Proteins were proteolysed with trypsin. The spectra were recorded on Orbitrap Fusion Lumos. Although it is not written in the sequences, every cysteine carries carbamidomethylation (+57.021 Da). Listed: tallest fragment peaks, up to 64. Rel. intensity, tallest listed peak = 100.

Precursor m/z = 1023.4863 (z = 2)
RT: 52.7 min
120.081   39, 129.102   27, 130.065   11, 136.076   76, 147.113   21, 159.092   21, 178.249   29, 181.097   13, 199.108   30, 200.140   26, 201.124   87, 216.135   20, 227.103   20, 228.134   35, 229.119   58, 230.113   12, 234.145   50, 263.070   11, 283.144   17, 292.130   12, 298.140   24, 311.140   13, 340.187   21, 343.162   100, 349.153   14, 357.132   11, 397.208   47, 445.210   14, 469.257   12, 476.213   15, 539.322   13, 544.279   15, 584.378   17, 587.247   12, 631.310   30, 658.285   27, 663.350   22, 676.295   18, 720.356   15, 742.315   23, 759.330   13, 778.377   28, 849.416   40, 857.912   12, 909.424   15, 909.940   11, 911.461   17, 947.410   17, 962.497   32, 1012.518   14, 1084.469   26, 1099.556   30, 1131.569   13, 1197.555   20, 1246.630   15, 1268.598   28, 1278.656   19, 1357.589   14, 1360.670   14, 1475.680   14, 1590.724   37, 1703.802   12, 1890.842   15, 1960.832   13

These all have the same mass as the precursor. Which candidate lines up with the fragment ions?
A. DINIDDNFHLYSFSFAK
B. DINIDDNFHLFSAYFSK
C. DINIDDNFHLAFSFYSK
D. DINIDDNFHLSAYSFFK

C. Matching the b and y ions to the spectrum gives 15 for A, 17 for B, 20 for C and 15 for D.

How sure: 99%
What each peak is: imm F = 120.081; y1-H2O = 129.102; imm Y = 136.076; y1 = 147.113; int(IN-CO) = 200.140; a2 = 201.124; y2-H2O = 216.135; int(IN) = 228.134; b2 = 229.119; y2 = 234.145; int(FY-CO) = 283.144; int(FY) = 311.140; b3 = 343.162; y3 = 397.208; int(FHLA) = 469.257; y4 = 544.279; y5 = 631.310; y6 = 778.377; y7 = 849.416; y15²⁺ = 909.424; b8 = 947.410; y8 = 962.497; b9 = 1084.469; y9 = 1099.556; b10 = 1197.555; y10 = 1246.630; b11 = 1268.598; y11 = 1360.670; y13 = 1590.724; y14 = 1703.802